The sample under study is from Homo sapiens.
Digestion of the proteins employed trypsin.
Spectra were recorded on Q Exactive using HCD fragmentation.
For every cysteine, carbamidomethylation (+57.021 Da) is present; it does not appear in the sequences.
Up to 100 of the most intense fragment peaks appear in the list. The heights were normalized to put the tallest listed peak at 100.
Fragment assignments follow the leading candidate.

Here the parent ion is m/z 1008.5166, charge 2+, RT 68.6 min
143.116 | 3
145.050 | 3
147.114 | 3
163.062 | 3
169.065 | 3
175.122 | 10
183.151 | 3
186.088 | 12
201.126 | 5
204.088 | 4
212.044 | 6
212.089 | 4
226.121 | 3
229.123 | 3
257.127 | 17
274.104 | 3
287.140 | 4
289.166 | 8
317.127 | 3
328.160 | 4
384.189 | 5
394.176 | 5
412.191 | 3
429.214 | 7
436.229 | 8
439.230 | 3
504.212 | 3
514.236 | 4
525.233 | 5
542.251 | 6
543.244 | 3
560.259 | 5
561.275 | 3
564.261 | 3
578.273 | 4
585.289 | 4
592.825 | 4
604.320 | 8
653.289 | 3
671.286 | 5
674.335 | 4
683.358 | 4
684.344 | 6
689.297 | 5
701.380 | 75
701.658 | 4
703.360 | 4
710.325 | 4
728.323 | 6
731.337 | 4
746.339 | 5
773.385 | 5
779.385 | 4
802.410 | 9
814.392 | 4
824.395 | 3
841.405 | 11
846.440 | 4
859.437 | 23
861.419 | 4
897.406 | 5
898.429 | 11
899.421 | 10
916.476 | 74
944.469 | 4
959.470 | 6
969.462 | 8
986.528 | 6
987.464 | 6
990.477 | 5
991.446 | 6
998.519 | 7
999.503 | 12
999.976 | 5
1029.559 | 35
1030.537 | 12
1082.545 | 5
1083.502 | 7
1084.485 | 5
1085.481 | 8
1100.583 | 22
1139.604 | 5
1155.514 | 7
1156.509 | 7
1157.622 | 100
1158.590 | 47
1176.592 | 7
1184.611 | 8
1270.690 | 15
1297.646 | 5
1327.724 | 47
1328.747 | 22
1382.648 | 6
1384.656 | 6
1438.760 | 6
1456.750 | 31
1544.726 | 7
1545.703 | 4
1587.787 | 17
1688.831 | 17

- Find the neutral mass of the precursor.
  Subtract 1.00728 from the m/z and multiply the result by 2: 2015.019 Da.

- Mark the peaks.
  169.065 -> b2-NH3, 175.122 -> y1, 186.088 -> b2, 257.127 -> b3, 289.166 -> y2, 328.160 -> b4, 412.191 -> b5-NH3, 429.214 -> b5, 436.229 -> y3, 542.251 -> b6-H2O, 560.259 -> b6, 604.320 -> y5, 671.286 -> b7-H2O, 684.344 -> y6-NH3, 689.297 -> b7, 701.380 -> y6, 728.323 -> b8-H2O, 802.410 -> y7, 841.405 -> b9-H2O, 859.437 -> y8, 898.429 -> b10-H2O, 899.421 -> y9-NH3, 916.476 -> y9, 959.470 -> a11, 969.462 -> b11-H2O, 987.464 -> b11, 999.503 -> parent-H2O(2+), 999.976 -> parent-NH3(2+), 1029.559 -> y10, 1082.545 -> b12-H2O, 1083.502 -> b12-NH3, 1100.583 -> y11, 1139.604 -> y12-H2O, 1157.622 -> y12, 1270.690 -> y13, 1297.646 -> b15-H2O, 1327.724 -> y14, 1438.760 -> y15-H2O, 1456.750 -> y15, 1587.787 -> y16, 1688.831 -> y17

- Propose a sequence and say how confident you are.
  GQAATMEGIGAIGGTPPAFNR (confident, 99%)